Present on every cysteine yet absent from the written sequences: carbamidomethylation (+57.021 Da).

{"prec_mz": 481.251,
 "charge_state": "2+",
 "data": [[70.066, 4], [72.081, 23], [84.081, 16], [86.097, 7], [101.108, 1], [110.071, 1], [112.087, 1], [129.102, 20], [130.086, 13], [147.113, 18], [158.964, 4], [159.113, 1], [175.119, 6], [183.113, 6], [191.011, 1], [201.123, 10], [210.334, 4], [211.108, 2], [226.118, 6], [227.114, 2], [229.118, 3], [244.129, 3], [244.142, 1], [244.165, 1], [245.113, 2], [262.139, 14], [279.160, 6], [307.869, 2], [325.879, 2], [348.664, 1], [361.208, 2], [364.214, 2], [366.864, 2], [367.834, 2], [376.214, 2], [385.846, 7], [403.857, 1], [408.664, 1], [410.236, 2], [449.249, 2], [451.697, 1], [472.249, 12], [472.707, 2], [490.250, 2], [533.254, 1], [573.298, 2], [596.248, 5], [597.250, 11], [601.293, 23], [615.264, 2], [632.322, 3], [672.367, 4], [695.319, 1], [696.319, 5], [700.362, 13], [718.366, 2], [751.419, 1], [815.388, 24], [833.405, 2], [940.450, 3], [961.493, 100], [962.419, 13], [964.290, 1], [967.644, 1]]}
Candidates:
1. SRLDEVDK [99%]
Modifications: none | Chemical formula: C39H68N12O16 | Matched intensity: 69% | Precursor neutral mass: 960.487 Da | Stretches of unproven order: S1-R2, L3-D4
Peaks accounted for: 961.493 [precursor]; 815.388 [b7]; 601.293 [b5]; 72.081 [imm. V]; 129.102 [y1-H2O]; 147.113 [y1]; 84.081 [imm. K-NH3]; 262.139 [y2]; 700.362 [b6]; 130.086 [y1-NH3]; 472.249 [b4]; 86.097 [imm. L/I]; 672.367 [a6]; 244.129 [y2-H2O]; 490.250 [y4]; 573.298 [a5]; 245.113 [y2-NH3]; 227.114 [b2-NH3]; 718.366 [y6]; 361.208 [y3]; 101.108 [imm. K]; 112.087 [imm. R-NH3]; 244.142 [b2]

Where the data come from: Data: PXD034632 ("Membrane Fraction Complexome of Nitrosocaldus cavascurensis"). The origin of the sample is Candidatus Nitrosocaldus cavascurensis. Sample details: material: cell membrane fraction; medium: freshwater medium with 1 mM ammonium chloride and 1 mM pyruvate; setting: bioreactor batch culture at 68 °C, pH 7.0; extract: n-dodecyl-beta-D-maltoside solubilized membrane proteins, blue-native PAGE gel bands. Enzyme: trypsin. Data were collected on Q Exactive HF. The software merged each recognised isotope cluster into one peak at charge 1.